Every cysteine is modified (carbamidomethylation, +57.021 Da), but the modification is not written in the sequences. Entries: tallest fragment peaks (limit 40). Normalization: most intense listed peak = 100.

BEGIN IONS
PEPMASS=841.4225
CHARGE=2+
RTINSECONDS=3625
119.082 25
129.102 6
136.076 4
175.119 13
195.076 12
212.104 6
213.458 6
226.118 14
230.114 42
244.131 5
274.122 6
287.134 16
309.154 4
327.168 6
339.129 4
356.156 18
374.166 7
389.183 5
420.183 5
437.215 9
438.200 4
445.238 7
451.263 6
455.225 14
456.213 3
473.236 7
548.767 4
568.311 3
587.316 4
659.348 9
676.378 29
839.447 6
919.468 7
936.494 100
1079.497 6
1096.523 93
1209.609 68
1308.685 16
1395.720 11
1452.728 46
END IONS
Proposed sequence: TQGSVICPYPQYIR (confidence 0.99)
Calculated monoisotopic mass: 1680.8294 Da; Bonds covered: 10 of 13; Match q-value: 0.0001; Protein match: SUEL-type lectin domain-containing protein (DPMN_096339, A0A9D4L9P8); Measured neutral mass: 1680.830 Da; Stretches of unproven order: T1-Q2, P10-Q11, Y12-I13
Annotation: 136.08: immonium Y, 175.12: y1, 212.10: b2-H2O, 226.12: internal PQ, 230.11: b2, 244.13: internal GSV, 274.12: internal IC, 287.13: b3, 356.16: b4-H2O, 374.17: b4, 389.18: internal YPQ, 445.24: a5, 451.26: y3, 455.23: b5-H2O, 456.21: b5-NH3, 473.24: b5, 548.77: y8 2+, 568.31: b6-H2O, 659.35: y5-NH3, 676.38: y5, 839.45: y6, 919.47: y7-NH3, 936.49: y7, 1079.50: y8-NH3, 1096.52: y8, 1209.61: y9, 1308.69: y10, 1395.72: y11, 1452.73: y12

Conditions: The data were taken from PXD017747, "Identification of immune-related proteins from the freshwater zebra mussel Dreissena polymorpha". This one is from Dreissena polymorpha. Protease: trypsin. Analysis was carried out on Q Exactive HF.